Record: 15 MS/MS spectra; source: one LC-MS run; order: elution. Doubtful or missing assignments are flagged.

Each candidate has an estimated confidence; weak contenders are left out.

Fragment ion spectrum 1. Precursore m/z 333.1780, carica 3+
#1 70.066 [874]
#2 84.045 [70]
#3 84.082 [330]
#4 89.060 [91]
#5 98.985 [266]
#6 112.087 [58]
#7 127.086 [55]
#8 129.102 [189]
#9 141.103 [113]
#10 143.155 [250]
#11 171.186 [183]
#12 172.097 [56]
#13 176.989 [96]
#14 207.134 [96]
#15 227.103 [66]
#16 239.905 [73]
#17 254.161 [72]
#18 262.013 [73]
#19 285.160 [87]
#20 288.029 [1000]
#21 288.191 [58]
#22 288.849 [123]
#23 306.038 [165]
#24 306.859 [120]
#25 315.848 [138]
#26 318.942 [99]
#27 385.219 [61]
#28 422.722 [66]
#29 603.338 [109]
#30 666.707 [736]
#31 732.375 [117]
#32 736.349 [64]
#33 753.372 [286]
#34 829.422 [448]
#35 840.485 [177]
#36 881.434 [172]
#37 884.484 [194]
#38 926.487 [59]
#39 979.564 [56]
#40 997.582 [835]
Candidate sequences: no reliable match

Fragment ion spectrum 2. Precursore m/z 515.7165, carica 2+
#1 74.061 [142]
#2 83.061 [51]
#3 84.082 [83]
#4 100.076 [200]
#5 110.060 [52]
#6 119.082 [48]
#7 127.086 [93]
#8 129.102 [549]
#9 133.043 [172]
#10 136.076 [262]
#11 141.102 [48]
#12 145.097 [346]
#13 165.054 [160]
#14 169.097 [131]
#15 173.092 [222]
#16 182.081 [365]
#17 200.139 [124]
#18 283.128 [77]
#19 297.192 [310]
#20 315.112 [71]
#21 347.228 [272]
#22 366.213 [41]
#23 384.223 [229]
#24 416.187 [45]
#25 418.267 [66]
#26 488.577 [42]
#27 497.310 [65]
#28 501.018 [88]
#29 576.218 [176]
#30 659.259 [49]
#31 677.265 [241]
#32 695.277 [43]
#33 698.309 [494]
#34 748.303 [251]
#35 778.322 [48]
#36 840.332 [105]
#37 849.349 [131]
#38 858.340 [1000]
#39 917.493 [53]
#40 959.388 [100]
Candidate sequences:
  GATCGRSDTY (very likely)
Modifications: none
Precursor error: -0.1 ppm
Backbone bonds with an ion: 3 of 9
Source protein: Methyl-CpG-binding domain protein 1 (MBD1, Q9UIS9)
Organism: Homo sapiens
Fragment annotation: 74.061 is imm(T); 136.076 is imm(Y); 182.081 is y1+; 283.128 is y2+; 315.112 is b4-H2O+; 416.187 is internal-GRSD; 698.309 is y6+; 748.303 is b8+; 849.349 is b9+

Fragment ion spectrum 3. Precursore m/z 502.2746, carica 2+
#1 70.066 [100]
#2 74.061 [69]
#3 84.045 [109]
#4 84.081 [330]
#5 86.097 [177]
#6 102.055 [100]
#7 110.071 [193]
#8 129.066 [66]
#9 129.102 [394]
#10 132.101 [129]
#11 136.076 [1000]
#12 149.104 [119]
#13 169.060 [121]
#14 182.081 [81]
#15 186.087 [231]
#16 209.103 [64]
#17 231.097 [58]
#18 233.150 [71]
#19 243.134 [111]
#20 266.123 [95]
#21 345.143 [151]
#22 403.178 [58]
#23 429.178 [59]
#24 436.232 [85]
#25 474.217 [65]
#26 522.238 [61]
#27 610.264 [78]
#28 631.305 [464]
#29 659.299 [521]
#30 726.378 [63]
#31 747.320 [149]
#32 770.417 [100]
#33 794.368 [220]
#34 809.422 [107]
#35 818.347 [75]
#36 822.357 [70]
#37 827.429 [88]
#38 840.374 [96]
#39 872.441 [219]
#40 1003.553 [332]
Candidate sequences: unknown

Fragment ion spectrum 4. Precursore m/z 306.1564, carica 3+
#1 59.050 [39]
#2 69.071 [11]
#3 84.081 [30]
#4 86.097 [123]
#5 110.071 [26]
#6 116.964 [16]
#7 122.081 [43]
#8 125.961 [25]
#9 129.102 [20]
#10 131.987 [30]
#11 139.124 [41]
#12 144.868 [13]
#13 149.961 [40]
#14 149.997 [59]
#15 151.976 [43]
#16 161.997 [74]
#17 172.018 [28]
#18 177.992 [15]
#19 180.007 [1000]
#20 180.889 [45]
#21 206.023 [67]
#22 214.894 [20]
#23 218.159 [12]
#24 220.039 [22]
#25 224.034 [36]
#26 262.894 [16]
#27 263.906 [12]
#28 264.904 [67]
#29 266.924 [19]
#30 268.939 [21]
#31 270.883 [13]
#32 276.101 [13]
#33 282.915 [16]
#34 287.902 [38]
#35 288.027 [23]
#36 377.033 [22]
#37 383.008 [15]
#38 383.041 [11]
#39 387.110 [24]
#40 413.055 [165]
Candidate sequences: unknown

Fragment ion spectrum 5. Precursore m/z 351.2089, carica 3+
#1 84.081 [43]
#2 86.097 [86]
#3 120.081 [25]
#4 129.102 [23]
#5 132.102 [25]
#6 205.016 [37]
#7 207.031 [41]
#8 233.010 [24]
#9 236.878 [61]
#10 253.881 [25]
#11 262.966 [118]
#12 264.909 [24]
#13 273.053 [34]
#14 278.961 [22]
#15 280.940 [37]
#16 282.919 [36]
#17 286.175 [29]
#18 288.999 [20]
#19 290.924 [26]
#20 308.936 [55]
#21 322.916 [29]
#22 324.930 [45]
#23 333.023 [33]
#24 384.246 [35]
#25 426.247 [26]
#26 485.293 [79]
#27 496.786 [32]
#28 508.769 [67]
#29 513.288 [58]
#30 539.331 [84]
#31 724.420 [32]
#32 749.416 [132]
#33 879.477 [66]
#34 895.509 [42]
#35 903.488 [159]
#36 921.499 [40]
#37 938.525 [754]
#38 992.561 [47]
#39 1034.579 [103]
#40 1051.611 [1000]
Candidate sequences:
  RAREPRPGL (very likely)
Modifications: none
Precursor error: +0.2 ppm
Backbone bonds with an ion: 5 of 8
Source protein: Tyrosine-protein phosphatase non-receptor type 21 (PTPN21, Q16825)
Organism: Homo sapiens
Fragment annotation: 86.097 is imm(L/I); 132.102 is y1+; 286.175 is y3+; 384.246 is b3+; 485.293 is a4+; 513.288 is b4+; 539.331 is y5+; 749.416 is b6-NH3+; 895.509 is y8+; 903.488 is b8-NH3+; 1051.611 is prec+

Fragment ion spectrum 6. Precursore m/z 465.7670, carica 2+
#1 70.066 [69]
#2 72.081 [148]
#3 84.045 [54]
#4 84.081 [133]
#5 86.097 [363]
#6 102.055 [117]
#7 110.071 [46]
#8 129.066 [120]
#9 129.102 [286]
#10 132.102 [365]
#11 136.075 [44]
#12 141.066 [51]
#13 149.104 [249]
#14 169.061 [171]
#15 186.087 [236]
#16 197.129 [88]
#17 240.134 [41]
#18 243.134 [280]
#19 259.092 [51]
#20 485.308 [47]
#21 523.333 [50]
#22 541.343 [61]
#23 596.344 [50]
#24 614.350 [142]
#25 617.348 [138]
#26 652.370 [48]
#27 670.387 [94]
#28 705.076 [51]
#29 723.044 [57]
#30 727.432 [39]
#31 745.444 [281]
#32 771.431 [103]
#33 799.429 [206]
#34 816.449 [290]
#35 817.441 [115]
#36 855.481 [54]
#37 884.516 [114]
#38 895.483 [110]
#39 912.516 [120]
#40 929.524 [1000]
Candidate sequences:
  GQKKVEEL (very likely)
Modifications: none
Precursor error: +1.3 ppm
Backbone bonds with an ion: 5 of 7
Source protein: Bone marrow stromal antigen 2 (BST2, Q10589)
Organism: Homo sapiens
Fragment annotation: 72.081 is imm(V); 84.045 is imm(E-H2O); 84.081 is imm(K-NH3); 86.097 is imm(L/I); 102.055 is imm(E); 132.102 is y1+; 169.061 is b2-NH3+; 186.087 is b2+; 243.134 is y2-H2O+; 259.092 is internal-EE; 485.308 is internal-KKVE; 523.333 is b5-H2O+; 541.343 is b5+; 617.348 is y5+; 652.370 is b6-H2O+; 670.387 is b6+; 727.432 is y6-H2O+; 745.444 is y6+; 771.431 is a7+; 799.429 is b7+

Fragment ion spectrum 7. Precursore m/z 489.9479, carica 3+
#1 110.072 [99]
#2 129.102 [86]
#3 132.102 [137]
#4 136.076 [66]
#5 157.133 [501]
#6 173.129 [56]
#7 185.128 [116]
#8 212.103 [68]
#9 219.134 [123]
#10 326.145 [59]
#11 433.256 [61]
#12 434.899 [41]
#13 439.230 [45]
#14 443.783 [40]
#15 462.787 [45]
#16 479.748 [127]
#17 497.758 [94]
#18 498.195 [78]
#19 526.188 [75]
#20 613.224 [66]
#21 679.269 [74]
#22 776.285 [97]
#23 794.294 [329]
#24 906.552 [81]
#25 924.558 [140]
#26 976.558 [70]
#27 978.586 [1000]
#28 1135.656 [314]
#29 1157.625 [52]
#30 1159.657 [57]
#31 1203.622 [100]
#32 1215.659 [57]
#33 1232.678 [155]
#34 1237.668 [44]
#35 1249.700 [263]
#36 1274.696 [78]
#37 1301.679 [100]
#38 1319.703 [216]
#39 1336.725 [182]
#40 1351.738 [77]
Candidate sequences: not identified

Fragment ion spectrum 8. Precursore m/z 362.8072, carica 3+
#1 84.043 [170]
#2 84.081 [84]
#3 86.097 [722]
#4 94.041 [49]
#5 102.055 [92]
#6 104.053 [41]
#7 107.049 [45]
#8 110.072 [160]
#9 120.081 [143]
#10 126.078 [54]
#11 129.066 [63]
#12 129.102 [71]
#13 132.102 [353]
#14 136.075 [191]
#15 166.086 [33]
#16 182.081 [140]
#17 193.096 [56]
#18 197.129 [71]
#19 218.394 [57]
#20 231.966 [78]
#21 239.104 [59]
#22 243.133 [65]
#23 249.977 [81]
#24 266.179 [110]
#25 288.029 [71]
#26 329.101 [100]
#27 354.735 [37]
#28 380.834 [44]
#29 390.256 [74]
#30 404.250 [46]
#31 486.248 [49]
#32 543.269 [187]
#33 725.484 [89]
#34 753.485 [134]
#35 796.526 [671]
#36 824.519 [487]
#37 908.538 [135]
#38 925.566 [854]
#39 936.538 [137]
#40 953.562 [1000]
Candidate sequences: unidentified

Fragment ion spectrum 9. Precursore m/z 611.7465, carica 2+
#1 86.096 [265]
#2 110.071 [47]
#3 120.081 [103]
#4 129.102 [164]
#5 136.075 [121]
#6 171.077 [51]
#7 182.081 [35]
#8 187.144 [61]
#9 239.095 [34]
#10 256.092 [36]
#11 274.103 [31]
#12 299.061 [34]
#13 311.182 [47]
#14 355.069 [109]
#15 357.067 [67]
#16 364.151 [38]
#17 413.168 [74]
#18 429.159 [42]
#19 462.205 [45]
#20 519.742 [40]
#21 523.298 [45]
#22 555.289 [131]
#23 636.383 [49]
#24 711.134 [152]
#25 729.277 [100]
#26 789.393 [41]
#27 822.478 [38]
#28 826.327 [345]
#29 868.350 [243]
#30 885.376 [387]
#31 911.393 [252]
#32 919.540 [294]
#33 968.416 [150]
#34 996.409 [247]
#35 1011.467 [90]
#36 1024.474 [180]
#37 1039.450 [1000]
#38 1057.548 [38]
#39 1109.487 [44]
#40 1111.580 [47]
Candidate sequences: no reliable match

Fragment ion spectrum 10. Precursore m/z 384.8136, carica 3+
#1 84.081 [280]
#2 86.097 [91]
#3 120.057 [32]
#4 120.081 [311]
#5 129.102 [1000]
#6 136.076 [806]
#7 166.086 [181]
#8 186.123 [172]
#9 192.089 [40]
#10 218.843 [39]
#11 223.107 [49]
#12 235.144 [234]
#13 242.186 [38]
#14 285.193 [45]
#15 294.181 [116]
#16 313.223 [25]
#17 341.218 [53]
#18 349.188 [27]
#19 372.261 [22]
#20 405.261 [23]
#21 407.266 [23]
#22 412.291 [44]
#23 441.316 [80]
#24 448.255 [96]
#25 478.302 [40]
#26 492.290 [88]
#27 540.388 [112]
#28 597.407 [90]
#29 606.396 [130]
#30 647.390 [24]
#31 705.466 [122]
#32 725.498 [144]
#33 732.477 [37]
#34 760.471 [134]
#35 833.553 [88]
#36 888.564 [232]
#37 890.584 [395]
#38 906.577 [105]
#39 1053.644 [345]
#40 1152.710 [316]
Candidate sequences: no confident match

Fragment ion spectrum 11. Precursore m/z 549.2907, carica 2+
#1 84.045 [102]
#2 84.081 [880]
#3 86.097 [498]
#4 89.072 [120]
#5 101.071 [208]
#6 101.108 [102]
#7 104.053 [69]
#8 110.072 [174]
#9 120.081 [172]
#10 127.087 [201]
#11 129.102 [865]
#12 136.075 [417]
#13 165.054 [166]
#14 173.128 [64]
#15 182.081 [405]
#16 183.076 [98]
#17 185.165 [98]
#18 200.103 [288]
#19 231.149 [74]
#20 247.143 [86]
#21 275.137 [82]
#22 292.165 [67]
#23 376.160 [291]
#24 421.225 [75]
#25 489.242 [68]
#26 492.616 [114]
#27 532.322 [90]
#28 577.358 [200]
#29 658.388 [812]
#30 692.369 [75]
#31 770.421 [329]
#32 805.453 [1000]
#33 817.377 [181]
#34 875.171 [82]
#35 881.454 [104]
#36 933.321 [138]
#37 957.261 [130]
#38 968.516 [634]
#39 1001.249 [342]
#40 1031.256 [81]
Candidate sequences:
  AQQPALIHGY (very likely)
Modifications: none
Precursor error: +0.3 ppm
Backbone bonds with an ion: 5 of 9
Source protein: ATP-dependent (S)-NAD(P)H-hydrate dehydratase (NAXD, Q8IW45)
Organism: Homo sapiens
Fragment annotation: 84.045 is imm(Q-NH3); 86.097 is imm(L/I); 101.071 is imm(Q); 110.072 is imm(H); 136.075 is imm(Y); 182.081 is y1+; 183.076 is b2-NH3+; 200.103 is b2+; 376.160 is y3+; 489.242 is y4+; 532.322 is internal-PALIH; 770.421 is y7+; 881.454 is y8-NH3+

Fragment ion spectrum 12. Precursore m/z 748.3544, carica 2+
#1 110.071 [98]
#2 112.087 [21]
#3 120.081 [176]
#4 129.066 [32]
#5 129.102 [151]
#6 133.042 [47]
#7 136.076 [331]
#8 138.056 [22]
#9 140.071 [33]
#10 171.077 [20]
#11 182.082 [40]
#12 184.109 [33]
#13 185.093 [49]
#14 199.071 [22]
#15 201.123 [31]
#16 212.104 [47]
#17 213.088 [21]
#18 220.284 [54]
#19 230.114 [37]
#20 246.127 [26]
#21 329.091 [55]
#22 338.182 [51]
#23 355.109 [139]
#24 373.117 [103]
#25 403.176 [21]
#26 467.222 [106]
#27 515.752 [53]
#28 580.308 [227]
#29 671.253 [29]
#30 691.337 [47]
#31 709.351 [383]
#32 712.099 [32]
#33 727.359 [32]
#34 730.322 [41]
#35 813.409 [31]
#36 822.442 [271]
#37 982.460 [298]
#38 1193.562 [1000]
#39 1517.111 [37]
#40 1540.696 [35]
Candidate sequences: no reliable match

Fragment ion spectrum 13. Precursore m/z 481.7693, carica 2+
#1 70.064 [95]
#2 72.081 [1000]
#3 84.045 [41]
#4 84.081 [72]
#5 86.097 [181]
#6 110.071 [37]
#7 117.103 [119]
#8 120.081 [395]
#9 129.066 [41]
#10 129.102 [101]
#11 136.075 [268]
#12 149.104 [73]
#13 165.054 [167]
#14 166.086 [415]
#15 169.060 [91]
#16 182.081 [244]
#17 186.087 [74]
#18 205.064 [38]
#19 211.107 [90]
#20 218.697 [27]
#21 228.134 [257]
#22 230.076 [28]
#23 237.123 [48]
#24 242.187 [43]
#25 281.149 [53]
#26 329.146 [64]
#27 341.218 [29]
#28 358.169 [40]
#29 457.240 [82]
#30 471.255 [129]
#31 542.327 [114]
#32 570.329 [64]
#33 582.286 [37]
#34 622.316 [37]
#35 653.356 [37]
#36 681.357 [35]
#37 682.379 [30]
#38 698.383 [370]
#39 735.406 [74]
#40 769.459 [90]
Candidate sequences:
  QVGTALQVF (likely)
  VQIKNDVF (long shot)
Another sequence also explains some of the peaks.
Fragment annotation under the best match: 72.081 is imm(V); 84.045 is imm(Q-NH3); 86.097 is imm(L/I); 120.081 is imm(F); 166.086 is y1+; 211.107 is b2-NH3+; 228.134 is b2+; 341.218 is internal-LQV; 457.240 is b5+; 542.327 is a6+; 570.329 is b6+; 681.357 is b7-NH3+; 698.383 is b7+; 735.406 is y7+

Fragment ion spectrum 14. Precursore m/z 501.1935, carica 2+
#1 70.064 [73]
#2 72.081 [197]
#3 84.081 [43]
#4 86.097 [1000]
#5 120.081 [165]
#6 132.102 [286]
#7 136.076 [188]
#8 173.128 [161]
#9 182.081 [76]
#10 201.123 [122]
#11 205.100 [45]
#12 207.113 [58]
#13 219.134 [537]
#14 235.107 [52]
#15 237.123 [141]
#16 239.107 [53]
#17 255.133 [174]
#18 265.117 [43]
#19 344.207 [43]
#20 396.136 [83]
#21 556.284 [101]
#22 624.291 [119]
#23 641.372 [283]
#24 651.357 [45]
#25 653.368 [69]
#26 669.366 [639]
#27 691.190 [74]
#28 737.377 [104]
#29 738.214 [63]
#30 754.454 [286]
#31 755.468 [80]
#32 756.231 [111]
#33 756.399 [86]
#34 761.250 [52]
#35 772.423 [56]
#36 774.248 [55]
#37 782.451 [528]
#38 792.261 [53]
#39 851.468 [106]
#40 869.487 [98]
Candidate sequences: not identified

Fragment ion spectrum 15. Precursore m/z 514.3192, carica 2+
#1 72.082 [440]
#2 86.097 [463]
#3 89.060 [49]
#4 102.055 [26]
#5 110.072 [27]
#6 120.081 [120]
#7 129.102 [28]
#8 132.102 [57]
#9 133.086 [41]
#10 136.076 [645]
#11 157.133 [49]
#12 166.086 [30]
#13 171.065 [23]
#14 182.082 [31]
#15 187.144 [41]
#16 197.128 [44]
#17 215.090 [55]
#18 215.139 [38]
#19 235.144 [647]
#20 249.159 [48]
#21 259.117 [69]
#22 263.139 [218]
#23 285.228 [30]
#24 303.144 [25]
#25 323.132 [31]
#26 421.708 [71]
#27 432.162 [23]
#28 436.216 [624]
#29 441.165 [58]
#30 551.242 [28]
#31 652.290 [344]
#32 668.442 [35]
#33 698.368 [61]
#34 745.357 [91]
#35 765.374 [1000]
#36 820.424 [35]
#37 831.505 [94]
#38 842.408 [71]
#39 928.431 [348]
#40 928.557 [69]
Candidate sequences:
  VPYRLLPGI (long shot)
  VPYVRPAIL (long shot)
Another sequence also explains some of the peaks.
Fragment annotation under the best match: 72.082 is imm(V); 86.097 is imm(L/I); 132.102 is y1+; 136.076 is imm(Y); 197.128 is b2+; 668.442 is y6+; 831.505 is y7+; 928.557 is y8+

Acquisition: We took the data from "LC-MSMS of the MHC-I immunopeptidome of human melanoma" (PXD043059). The sample comes from Homo sapiens. Conditions of this sample: extract: MHC class I immunoprecipitated peptides. These peptides were analyzed without prior protease digestion. Recorded on orbitrap.